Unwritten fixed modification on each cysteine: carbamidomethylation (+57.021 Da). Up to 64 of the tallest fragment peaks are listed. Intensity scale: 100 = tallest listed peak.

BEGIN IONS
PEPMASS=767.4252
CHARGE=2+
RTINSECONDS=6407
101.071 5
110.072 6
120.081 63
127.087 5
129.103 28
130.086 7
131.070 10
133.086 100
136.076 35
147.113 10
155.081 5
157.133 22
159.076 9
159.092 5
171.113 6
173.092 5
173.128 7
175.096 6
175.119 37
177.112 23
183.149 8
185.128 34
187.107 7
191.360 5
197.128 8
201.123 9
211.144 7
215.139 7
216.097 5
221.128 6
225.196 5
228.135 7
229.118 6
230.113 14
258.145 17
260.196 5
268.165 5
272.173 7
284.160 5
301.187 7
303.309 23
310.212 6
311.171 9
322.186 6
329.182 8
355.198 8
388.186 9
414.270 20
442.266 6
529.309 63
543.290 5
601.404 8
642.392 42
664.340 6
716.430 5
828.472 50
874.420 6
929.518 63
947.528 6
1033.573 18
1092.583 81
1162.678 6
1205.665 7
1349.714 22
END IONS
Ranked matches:
1. LASGLYTWLPTGVR (confidence 99%)
Mods: none
Elemental formula: C72H112N18O19
Theoretical neutral mass: 1532.8351 Da
Mass error: +0.5 ppm
Explained intensity: 54%
Bonds covered: 8 of 13
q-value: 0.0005
Precursor neutral mass: 1532.836 Da
Residues whose order the peaks leave open: L1-A2, S3-G4, P10-V13
Assignments: y9 1092.583; y5 529.309; y8 929.518; y7 828.472; y6 642.392; y1 175.119; immonium Y 136.076; b2 185.128; a2 157.133; y12 1349.714; a5 414.270; int SGL 258.145; int AS 159.076; b4-H2O 311.171; b4 329.182; int LP-CO 183.149; int PTGV 355.198; a4 301.187; int LP 211.144; y10 1205.665; b5 442.266; int GL 171.113; int ASG 216.097; immonium W 159.092

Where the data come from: Protein digestion was performed with trypsin. Instrument | Q Exactive HF.